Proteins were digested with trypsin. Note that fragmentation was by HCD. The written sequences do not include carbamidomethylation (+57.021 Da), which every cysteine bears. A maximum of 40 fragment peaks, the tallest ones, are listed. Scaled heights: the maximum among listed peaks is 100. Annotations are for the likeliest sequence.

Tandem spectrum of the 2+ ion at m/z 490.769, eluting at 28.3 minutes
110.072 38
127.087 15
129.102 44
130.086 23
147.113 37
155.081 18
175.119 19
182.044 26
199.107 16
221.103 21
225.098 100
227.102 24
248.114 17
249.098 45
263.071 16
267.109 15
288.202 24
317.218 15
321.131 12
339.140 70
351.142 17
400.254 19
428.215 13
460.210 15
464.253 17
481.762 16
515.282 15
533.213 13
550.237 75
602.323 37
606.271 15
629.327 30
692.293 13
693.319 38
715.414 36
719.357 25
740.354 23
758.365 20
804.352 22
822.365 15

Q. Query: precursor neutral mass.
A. It comes to 979.523 Da, via (m/z − 1.00728) × 2.

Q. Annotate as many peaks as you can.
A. 175.119 y1+ +R, 288.202 y2+ +I, 602.323 y5+ +AEN, 715.414 y6+ +I, 693.319 b6+, 248.114 b2-H2O+, 249.098 b2-NH3+, 481.762 prec-H2O++, 428.215 IAEN internal, 110.072 immonium H

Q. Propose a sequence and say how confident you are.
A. {"QHIAENIR": "98%"}